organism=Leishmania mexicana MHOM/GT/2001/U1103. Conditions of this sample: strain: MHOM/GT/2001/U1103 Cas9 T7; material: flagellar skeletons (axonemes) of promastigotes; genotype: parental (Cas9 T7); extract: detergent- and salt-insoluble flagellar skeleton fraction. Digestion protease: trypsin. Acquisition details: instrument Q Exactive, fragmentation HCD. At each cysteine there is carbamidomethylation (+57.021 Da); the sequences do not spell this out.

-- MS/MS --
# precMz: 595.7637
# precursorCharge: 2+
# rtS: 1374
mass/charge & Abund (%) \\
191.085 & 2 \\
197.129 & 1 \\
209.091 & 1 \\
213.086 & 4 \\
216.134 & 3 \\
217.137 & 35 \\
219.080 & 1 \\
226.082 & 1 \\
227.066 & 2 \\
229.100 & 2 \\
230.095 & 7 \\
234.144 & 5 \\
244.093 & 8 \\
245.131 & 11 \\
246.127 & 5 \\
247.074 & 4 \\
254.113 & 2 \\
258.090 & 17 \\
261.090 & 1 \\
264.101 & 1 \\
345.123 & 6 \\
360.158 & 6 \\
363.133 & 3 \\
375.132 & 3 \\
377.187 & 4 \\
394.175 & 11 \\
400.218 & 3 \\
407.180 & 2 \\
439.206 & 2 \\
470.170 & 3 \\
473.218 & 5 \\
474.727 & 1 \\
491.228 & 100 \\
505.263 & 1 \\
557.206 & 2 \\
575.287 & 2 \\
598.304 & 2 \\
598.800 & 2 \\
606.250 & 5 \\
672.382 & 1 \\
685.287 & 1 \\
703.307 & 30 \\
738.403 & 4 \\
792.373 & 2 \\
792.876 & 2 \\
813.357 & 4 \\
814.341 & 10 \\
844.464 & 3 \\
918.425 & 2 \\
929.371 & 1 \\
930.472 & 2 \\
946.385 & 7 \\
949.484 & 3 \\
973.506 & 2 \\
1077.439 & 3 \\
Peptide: LMDQPDPCSK (confident)
Molecular formula: C48H79N13O18S2 | Theoretical neutral mass: 1189.5107 Da | Precursor mass error: +1.8 ppm | Matched intensity: 82% | Bond coverage: 8 of 9 | Protein: EF-hand domain-containing protein (LMXM_36_6730, E9AUA8) | Protein positions: 783-792 | Organism: Leishmania mexicana
What each peak is: 234.144: y2, 394.175: y3, 491.228: y4, 606.250: y5, 703.307: y6, 946.385: y8, 1077.439: y9, 245.131: b2, 360.158: b3, 216.134: y2-H2O, 473.218: y4-H2O, 813.357: y7-H2O, 814.341: y7-NH3, 407.180: y7-H2O²⁺, 929.371: y8-NH3, 217.137: a2, 213.086: int(PD), 219.080: int(MD-CO), 230.095: int(PC-CO), 244.093: int(DQ), 247.074: int(MD), 258.090: int(PC), 345.123: int(PCS), 375.132: int(MDQ), 470.170: int(PDPC)